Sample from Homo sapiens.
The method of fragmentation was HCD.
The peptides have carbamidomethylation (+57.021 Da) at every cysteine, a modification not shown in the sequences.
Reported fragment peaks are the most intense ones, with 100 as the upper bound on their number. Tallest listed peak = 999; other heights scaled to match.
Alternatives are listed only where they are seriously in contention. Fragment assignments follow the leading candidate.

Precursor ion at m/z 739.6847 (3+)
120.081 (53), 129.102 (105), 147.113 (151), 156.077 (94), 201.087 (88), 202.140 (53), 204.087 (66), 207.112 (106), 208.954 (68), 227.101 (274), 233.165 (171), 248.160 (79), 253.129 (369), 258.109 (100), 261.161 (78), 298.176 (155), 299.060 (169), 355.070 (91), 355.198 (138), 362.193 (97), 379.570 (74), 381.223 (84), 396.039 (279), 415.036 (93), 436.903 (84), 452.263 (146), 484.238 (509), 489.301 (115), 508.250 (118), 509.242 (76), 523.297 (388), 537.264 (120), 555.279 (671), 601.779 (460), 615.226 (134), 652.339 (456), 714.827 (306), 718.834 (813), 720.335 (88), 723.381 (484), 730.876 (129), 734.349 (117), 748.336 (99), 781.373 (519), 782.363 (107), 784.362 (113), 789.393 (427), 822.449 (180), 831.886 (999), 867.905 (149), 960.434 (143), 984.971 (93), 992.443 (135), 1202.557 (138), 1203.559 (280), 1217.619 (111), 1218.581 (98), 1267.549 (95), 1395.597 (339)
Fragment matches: y1 = 156.077, y2 = 253.129, y3 = 381.223, y4 = 452.263, y5 = 523.297, y7 = 723.381, y7^2 = 362.193, y8 = 822.449, y14^2 = 718.834, y16^2 = 831.886, y19^2 = 960.434, b3 = 298.176, b4 = 355.198, b5 = 484.238, b6 = 555.279, b7 = 652.339, b8 = 781.373, b14 = 1395.597, b6-H2O = 537.264, EA internal = 201.087, PE internal = 227.101, GEA internal = 258.109, PDSDAE internal = 615.226
Peptide candidates: {"SPLGEAPEPDSDAEVAEAAKPH": "high"}
Calculated mass: 2216.0233 Da
Precursor mass error: +4.0 ppm
Explained intensity: 59%
Cleavages seen: 13 of 21
Protein match: Protein FAM234B (FAM234B, A2RU67)
Protein positions: 52-73
Protein's organism: Homo sapiens
Measured neutral mass: 2216.032 Da
Order not shown by the fragments: S1-L3, P9-E14, A16-E17